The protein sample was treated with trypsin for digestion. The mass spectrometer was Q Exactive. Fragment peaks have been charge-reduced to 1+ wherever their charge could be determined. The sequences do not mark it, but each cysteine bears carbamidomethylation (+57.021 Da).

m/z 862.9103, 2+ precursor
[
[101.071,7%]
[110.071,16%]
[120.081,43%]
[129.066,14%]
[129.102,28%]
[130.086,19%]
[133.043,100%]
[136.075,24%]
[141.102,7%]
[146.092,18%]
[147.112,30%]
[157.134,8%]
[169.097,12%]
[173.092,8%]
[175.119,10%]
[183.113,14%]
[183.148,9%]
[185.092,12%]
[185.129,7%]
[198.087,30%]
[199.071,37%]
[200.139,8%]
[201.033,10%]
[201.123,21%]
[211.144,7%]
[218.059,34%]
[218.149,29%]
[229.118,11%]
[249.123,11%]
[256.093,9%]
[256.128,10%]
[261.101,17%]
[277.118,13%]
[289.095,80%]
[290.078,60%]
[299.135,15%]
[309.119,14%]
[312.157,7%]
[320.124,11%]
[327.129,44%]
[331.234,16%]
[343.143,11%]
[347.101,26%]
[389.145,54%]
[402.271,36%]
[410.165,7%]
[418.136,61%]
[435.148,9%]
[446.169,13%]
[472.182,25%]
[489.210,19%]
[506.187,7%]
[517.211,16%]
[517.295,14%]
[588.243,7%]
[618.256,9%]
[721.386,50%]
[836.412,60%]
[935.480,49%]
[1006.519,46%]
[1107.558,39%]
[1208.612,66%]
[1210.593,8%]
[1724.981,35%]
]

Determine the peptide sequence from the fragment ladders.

The precursor at m/z 862.9103, charge 2+, has a neutral mass of 1723.806 Da.

y ions in order from the C-terminus, measured from water plus a proton (19.018):
y1 147.112: +128.094 = K
y2 218.149: +71.037 = A
y3 331.234: +113.085 = L/I
y4 402.271: +71.037 = A
y5 517.295: +115.024 = D
y7 721.386: +204.091 = a mass that would fit F + G
y8 836.412: +115.026 = D
y9 935.480: +99.068 = V
y10 1006.519: +71.039 = A
y11 1107.558: +101.039 = T
y12 1208.612: +101.054 = T
Remainder from the last y ion to MH+: 516.20 = a gap, not read here

Reading from the N-terminal end, the b series starts at a proton (1.007):
b ion 129.066: +128.059 = a mass that would fit Q, or A + G
b ion 289.095: +160.029 = C(+57.02)
b ion 418.136: +129.041 = E
b ion 517.211: +99.075 = V
b ion 618.256: +101.045 = T

That gives {128.059}CEVTTAVD{204.091}DALAK; these steps do not settle the rest. Any L could be I.

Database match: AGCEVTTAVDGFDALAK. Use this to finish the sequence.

Gap 128.059 -> AG (128.059)
Gap 204.091 -> GF (204.090)
Total: 1723.809 Da calculated, 1723.806 Da from the precursor.

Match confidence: 99%
Peaks accounted for: [(133.043, "C(cam) immonium"), (289.095, "b3"), (1208.612, "y12"), (418.136, "b4"), (836.412, "y8"), (290.078, "internal CE"), (389.145, "internal CEV"), (721.386, "y7"), (935.480, "y9"), (1006.519, "y10"), (120.081, "F immonium"), (1107.558, "y11"), (402.271, "y4"), (218.059, "internal GC"), (147.112, "y1"), (218.149, "y2"), (129.102, "y1-H2O"), (347.101, "internal GCE"), (201.123, "y2-NH3"), (130.086, "y1-NH3"), (489.210, "a5"), (261.101, "a3"), (517.211, "b5"), (331.234, "y3"), (517.295, "y5"), (129.066, "b2"), (446.169, "internal GCEV"), (229.118, "internal EV"), (320.124, "internal DGF"), (618.256, "b6"), (435.148, "internal DGFD"), (200.139, "y2-H2O"), (173.092, "internal TA"), (157.134, "internal AL-CO"), (101.071, "a2"), (185.129, "internal AL")]